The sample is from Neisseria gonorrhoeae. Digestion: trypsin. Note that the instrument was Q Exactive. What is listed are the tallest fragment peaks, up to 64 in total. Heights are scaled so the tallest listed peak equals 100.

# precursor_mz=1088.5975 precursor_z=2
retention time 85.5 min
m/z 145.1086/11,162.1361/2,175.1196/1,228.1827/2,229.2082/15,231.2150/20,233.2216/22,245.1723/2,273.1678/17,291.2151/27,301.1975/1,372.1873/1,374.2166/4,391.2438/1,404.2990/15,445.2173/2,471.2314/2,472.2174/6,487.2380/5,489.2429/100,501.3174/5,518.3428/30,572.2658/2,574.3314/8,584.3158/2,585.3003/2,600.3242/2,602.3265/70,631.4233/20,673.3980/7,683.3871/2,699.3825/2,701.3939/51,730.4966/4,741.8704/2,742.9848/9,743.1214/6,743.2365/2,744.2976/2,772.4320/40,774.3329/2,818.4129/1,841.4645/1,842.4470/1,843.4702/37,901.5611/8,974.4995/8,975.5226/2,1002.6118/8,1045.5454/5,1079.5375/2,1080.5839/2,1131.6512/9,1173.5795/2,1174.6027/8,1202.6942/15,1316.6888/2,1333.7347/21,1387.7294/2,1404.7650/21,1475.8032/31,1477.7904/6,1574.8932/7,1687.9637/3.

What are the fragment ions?
145.1086 is cleaved tag | 245.1723 is a1 | 273.1678 is b1 | 291.2151 is y1 | 372.1873 is int. TGNV | 374.2166 is b2 | 404.2990 is y2 | 471.2314 is b3-H2O | 472.2174 is b3-NH3 | 489.2429 is b3 | 501.3174 is y3-NH3 | 518.3428 is y3 | 574.3314 is a4 | 584.3158 is b4-H2O | 585.3003 is b4-NH3 | 602.3265 is b4 | 631.4233 is y4 | 673.3980 is a5 | 683.3871 is b5-H2O | 701.3939 is b5 | 730.4966 is y5 | 772.4320 is b6 | 843.4702 is b7 | 901.5611 is y7 | 1002.6118 is y8 | 1045.5454 is b9 | 1131.6512 is y9 | 1174.6027 is b10 | 1202.6942 is y10 | 1316.6888 is y11-NH3 | 1333.7347 is y11 | 1387.7294 is y12-NH3 | 1404.7650 is y12 | 1475.8032 is y13 | 1687.9637 is y15

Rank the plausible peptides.
[+144.1021]-QTDLVAAMAETGNVINIK[+144.1021] (almost certain)